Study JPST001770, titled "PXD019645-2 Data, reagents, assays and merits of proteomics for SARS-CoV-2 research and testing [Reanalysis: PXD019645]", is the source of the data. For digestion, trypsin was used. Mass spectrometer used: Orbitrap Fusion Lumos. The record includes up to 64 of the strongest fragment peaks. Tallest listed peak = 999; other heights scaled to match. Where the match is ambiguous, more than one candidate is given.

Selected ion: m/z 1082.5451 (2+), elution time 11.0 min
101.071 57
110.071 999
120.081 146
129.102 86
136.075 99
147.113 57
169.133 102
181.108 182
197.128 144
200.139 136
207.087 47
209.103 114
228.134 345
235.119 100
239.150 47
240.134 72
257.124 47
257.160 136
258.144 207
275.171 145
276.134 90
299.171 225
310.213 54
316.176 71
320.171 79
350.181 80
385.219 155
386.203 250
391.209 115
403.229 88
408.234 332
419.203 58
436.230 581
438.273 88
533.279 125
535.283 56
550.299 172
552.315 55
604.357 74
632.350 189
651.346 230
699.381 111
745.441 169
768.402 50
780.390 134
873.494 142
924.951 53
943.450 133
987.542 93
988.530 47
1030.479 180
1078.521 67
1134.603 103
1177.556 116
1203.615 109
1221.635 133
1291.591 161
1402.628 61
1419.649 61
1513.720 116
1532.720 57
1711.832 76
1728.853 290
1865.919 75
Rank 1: NLAHPVIQNFSYETFQQK
Certainty: 99%
Other possibilities: nothing close
Error: +0.3 ppm
Explained intensity: 91%
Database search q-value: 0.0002
Order not fixed by the main ion series: N1-L2
Assigned peaks: {"101.071": "imm Q", "110.071": "imm H", "120.081": "imm F", "129.102": "y1-H2O", "136.075": "imm Y", "147.113": "y1", "169.133": "internal PV-CO", "181.108": "internal AH-CO", "197.128": "internal PV", "200.139": "a2", "209.103": "internal AH", "228.134": "b2", "235.119": "internal HP", "257.124": "internal QQ", "257.160": "y2-H2O", "258.144": "y2-NH3", "275.171": "y2", "276.134": "internal FQ", "299.171": "b3", "310.213": "internal PVI", "385.219": "y3-H2O", "386.203": "y3-NH3", "403.229": "y3", "408.234": "a4", "419.203": "b4-NH3", "436.230": "b4", "438.273": "internal PVIQ", "533.279": "b5", "550.299": "y4", "552.315": "internal PVIQN", "604.357": "a6", "632.350": "b6", "651.346": "y5", "699.381": "internal PVIQNF", "745.441": "b7", "780.390": "y6", "873.494": "b8", "924.951": "y15-NH3++", "943.450": "y7", "987.542": "b9", "1030.479": "y8", "1134.603": "b10", "1177.556": "y9", "1203.615": "b11-H2O", "1221.635": "b11", "1291.591": "y10", "1402.628": "y11-NH3", "1419.649": "y11", "1532.720": "y12", "1711.832": "y14-NH3", "1728.853": "y14", "1865.919": "y15"}